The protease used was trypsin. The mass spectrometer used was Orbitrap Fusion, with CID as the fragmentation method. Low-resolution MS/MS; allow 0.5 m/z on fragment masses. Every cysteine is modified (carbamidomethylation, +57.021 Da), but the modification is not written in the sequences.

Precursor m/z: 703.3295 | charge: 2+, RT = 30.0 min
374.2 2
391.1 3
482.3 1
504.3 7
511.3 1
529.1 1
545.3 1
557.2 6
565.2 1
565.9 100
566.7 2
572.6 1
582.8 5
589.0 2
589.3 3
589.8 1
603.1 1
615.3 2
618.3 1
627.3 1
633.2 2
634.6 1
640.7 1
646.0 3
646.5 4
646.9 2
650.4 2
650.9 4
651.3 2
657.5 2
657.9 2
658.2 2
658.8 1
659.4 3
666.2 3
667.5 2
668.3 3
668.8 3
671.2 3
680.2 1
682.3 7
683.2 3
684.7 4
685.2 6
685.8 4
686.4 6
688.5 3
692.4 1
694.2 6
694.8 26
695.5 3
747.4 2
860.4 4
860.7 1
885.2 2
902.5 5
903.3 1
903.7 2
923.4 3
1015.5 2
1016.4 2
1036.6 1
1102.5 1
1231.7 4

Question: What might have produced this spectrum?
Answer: CDNRLNEISER
Assignment confidence: near certain
Competing matches: none in contention

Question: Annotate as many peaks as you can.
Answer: 391.1 is y3, 504.3 is y4, 565.9 is y9++, 659.4 is b5, 747.4 is y6, 860.4 is y7, 902.5 is b7, 1015.5 is b8, 1016.4 is b8 iso1, 1231.7 is b10

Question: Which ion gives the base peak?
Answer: The peak at m/z 565.9 belongs to y9++, i.e. the last 9 residues (NRLNEISER), charge 2+.

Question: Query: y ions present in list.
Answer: y3, y4, y6, y7 and y9.

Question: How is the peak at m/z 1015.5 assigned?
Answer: Ion b8 is the peak at m/z 1015.5: the first 8 residues (CDNRLNEI), charge 1+.

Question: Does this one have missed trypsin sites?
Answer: 1, after R4.